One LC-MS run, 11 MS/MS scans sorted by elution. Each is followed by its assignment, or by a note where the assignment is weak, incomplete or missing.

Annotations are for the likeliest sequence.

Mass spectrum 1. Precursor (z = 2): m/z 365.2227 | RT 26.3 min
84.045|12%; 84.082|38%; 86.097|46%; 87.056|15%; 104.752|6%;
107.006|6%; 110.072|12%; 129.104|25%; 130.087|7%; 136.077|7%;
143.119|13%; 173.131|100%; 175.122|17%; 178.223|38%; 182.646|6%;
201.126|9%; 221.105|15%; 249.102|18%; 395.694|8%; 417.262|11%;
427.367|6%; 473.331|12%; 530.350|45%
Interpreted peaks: -
Shortlist: no peptide assigned

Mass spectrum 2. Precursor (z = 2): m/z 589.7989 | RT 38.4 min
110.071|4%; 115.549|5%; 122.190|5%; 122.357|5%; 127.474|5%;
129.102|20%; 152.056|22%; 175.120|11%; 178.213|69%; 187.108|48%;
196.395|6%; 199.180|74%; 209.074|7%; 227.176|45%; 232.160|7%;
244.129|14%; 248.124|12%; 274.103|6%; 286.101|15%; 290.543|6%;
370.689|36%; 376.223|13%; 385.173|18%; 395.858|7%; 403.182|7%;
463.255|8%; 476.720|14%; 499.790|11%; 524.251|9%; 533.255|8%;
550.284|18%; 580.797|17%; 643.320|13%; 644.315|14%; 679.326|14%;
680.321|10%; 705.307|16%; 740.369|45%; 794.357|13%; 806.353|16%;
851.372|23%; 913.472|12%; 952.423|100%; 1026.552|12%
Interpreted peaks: -
Shortlist: no peptide assigned

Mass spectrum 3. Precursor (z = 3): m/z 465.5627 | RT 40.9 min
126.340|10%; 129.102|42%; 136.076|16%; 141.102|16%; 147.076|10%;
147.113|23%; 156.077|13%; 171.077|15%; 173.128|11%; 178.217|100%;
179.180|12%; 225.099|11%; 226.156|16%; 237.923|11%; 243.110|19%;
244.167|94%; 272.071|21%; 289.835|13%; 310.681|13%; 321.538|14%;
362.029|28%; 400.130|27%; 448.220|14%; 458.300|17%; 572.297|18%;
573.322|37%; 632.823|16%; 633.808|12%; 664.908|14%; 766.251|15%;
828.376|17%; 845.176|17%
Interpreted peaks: 147.11: y(1) +K, 244.17: y(2) +P, 458.30: y(4) +TL, 573.32: y(5) +D, 633.81: y(9)^2, 129.10: y(1)-18, 226.16: y(2)-18, 272.07: b(2)-17, 400.13: b(3)-17, 136.08: immonium Y
Shortlist:
1. QC(+57.02)QYK(+114.04)DTLPK (95%)

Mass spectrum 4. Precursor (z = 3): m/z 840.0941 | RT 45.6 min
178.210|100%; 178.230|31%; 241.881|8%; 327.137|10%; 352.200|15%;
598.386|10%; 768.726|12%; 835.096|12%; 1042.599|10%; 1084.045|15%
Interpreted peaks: 1084.05: y(17)^2, 352.20: b(3) +TLH
Shortlist:
1. TLHPDLGTDKDKEQWK(+114.04)EVHK (20%)
2. TLHPDLGTDKDK(+114.04)EQWKEVHK (20%)
3. TLHPDLGTDK(+114.04)DKEQWKEVHK (20%)
4. none of these (40%)

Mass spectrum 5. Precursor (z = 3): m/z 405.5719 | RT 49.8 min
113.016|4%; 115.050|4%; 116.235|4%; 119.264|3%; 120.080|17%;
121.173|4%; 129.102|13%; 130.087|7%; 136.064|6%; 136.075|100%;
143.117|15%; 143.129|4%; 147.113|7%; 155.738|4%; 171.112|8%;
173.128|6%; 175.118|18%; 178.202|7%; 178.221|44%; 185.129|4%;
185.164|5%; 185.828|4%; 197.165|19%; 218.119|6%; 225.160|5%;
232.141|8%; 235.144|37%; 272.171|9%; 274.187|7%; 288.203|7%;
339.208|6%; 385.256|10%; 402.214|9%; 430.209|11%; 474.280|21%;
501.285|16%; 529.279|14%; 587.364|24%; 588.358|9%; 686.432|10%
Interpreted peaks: -
Shortlist: unidentified

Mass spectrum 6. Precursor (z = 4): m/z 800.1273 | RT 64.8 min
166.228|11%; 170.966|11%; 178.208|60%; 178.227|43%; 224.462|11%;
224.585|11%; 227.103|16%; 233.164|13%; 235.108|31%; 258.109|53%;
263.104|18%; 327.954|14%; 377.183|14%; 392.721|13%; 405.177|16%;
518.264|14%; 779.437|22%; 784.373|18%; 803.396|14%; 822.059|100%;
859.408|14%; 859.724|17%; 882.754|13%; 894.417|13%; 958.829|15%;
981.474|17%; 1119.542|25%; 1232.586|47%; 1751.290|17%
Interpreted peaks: -
Shortlist: unidentified

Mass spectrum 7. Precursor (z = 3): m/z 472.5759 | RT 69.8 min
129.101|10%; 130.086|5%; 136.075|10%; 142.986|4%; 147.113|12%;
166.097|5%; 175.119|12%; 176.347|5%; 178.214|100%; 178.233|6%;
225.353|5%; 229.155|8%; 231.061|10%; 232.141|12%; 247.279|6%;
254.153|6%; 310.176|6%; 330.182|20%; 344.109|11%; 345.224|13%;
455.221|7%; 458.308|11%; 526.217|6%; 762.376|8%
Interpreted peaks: -
Shortlist: not identified

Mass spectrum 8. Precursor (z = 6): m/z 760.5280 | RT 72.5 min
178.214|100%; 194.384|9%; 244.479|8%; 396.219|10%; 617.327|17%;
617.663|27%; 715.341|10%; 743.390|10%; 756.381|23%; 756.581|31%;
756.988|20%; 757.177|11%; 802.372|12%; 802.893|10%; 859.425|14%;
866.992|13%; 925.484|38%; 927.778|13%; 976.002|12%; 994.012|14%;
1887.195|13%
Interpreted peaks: -
Shortlist: no reliable match

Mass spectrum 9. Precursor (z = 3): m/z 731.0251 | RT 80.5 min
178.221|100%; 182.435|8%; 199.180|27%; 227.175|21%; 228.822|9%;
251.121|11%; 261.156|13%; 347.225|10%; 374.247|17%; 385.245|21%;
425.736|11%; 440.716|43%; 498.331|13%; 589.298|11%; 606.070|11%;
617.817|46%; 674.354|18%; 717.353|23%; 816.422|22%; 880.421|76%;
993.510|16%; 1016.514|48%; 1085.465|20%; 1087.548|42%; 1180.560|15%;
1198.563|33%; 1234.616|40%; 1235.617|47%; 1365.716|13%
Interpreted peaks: 261.16: y(2) +NK, 880.42: y(7), 440.72: y(7)^2, 993.51: y(8) +I, 1085.47: b(9), 1198.56: b(10) +I, 816.42: y(7)-64, 1180.56: b(10)-18, 251.12: a(2)
Shortlist:
1. MFSK(+114.04)AFDSGIIPM(+15.99)EFVNK (60%)
2. none of these (40%)

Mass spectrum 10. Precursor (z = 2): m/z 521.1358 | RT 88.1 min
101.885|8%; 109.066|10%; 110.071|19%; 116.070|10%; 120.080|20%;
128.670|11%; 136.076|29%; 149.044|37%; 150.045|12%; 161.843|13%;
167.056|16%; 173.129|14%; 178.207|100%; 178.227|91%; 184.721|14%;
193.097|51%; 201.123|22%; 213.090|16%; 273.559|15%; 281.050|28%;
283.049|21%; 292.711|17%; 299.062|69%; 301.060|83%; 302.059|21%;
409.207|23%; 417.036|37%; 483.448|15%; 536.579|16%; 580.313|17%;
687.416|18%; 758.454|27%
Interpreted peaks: -
Shortlist: no confident match

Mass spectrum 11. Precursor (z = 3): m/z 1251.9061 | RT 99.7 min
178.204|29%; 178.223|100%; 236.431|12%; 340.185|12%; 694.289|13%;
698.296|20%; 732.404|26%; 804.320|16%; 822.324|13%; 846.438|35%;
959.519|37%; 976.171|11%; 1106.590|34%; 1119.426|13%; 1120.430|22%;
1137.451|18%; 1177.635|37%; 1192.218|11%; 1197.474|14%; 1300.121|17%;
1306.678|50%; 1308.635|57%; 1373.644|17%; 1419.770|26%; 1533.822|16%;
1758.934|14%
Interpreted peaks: -
Shortlist: no confident match

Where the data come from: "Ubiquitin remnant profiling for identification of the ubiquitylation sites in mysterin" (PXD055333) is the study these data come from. The sample derives from Homo sapiens. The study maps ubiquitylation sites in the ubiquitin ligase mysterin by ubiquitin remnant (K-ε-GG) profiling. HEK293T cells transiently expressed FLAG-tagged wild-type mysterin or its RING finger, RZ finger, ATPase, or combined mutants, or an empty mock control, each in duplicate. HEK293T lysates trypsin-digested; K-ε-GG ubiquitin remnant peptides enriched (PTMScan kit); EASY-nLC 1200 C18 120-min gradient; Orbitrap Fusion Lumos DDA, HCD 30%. Sample details: strain: HEK293T; material: cells; genotype: mysterin wild type overexpression; extract: K-ε-GG ubiquitin remnant peptide enrichment. The proteins underwent trypsin digestion. Note that the data were acquired on Orbitrap Fusion Lumos with HCD fragmentation.